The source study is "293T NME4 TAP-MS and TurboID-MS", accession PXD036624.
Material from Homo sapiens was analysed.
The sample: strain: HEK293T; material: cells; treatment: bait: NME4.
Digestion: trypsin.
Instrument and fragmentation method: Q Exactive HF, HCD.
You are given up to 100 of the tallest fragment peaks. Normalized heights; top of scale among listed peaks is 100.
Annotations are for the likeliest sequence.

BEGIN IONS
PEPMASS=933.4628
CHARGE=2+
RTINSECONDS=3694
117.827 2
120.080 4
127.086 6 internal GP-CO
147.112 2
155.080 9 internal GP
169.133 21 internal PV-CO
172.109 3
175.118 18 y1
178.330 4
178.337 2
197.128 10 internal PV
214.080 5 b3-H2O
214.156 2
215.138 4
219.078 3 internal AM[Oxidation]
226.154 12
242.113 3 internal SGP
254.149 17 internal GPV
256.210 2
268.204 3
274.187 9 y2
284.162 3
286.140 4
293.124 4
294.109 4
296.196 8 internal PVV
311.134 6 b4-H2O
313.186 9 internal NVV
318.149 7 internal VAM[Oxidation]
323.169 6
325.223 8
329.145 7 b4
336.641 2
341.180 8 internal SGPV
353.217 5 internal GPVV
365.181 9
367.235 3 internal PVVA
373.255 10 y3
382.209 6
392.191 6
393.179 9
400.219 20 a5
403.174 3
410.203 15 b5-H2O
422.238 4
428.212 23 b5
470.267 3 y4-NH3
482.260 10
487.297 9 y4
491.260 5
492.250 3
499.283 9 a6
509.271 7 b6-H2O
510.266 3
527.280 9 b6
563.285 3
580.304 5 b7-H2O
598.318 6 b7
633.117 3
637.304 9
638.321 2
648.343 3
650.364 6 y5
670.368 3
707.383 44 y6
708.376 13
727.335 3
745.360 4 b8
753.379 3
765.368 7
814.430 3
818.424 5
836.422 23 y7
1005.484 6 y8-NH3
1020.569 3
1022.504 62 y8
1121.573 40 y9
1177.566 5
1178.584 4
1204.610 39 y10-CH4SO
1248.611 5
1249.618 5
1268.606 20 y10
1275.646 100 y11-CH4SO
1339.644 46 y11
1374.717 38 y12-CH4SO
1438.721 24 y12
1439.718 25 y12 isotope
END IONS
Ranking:
* SSGPVVAM[Oxidation]VWEGYNVVR	secure, 99%
Mods: oxidation on M8
Elemental formula: C83H128N22O25S
Calculated mass: 1864.9142 Da
Error: -1.7 ppm
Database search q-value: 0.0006
From protein: Nucleoside diphosphate kinase, mitochondrial (NME4, O00746)
Residues: 102-118
Organism: Homo sapiens
Observed mass: 1864.911 Da
Residues the ladder does not order: S1-P4